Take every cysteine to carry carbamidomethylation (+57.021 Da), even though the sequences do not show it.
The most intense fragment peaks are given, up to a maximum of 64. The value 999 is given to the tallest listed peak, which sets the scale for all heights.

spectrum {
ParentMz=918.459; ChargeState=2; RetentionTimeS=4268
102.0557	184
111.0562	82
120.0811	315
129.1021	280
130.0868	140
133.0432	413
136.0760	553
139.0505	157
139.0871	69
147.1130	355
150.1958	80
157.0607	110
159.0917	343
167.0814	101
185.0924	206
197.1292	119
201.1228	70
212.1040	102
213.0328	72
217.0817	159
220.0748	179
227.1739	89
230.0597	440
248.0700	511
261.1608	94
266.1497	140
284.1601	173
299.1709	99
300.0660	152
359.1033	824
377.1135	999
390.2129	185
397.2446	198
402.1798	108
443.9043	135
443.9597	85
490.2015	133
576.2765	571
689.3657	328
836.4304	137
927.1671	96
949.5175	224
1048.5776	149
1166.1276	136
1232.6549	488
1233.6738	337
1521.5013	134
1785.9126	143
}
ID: CSELNPSVLFIGEGWK (prob. 0.99)
Modified residues: only the fixed ones; Calculated monoisotopic mass: 1834.8924 Da; Intensity explained: 75%; Protein match: Pullulanase, extracellular (HMPREF9195_02130, A0AA87NNI1); Measured neutral mass: 1834.903 Da; Order not shown by the fragments: C1-S2, P6-S7, G12-E13, G14-W15
Fragment matches:
Imm-E: 102.06
Imm-F: 120.08
y1-H2O: 129.10
y1-NH3: 130.09
a1: 133.04
y1: 147.11
Imm-W: 159.09
int. PS-H2O: 167.08
int. PS: 185.09
int. NP: 212.10
int. SE: 217.08
a2: 220.07
b2-H2O: 230.06
b2: 248.07
int. LF: 261.16
int. PSV-H2O: 266.15
int. PSV: 284.16
b3-H2O: 359.10
b3: 377.11
y3: 390.21
int. PSVL: 397.24
b4: 490.20
y5: 576.28
y6: 689.37
y7: 836.43
y8: 949.52
y9: 1048.58
y11: 1232.65

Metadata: Experimental condition: material: cell pellet. enzyme=trypsin. MS/MS acquired on Q Exactive.